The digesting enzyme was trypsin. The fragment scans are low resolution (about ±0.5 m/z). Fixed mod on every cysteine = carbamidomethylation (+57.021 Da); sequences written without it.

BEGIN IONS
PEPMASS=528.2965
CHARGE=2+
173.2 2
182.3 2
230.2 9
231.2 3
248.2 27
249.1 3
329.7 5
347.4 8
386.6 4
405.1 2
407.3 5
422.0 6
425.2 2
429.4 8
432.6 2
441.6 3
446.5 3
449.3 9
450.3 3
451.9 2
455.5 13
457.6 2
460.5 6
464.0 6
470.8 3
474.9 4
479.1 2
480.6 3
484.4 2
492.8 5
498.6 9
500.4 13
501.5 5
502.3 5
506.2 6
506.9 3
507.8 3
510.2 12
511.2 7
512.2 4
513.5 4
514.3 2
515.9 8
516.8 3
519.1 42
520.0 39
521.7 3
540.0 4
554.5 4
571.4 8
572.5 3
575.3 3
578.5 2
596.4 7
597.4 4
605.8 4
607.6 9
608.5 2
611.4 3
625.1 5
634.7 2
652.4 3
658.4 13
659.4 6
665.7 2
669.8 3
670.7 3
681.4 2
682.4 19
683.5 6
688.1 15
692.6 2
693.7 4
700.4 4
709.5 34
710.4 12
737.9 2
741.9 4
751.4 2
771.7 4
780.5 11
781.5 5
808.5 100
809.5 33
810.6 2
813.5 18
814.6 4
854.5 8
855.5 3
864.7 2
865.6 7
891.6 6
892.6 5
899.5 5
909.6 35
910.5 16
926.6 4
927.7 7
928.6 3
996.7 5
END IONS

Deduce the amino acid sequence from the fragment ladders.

Converting the precursor at m/z 528.2965 (2+) to neutral mass gives 1054.578 Da.

Stepping through the y ions from the C-terminus, beginning from water plus a proton (19.018):
y2 248.2: +229.2 = tentatively D + N, or K/Q + T, order unknown
y3 347.4: +99.2 = V
y4 460.5: +113.1 = L/I
y5 607.6: +147.1 = F
The last y ion falls 448.0 short of MH+, which corresponds to an unread stretch

b ladder, starting at 1.007 for a proton, read from the N-terminus:
b ion 449.3: +448.3 = an unread stretch
b ion 596.4: +147.1 = F
b ion 709.5: +113.1 = L/I
b ion 808.5: +99.0 = V
b ion 909.6: +101.1 = T
Subtracting water and the last b ion from MH+: 128.0 = K/Q

From these steps alone: [448.3]FLVT(K/Q). L = Leu or Ile.

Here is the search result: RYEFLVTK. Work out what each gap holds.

448.3: RYE, 448.207 by calculation
The peptide's calculated mass is 1054.581 Da.

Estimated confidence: 0.99
Fragment matches: b6 = 808.5 | precursor-18^2 = 519.1 | b7 = 909.6 | b5 = 709.5 | b6 13C = 809.5 | y2 = 248.2 | b7 13C = 910.5 | b7^2 = 455.5 | b5 13C = 710.4 | a6 = 780.5 | b3 = 449.3 | y5 = 607.6 | y2-18 = 230.2 | y3 = 347.4 | b4 = 596.4 | y4 = 460.5 | b7-18 = 891.6 | y5 13C = 608.5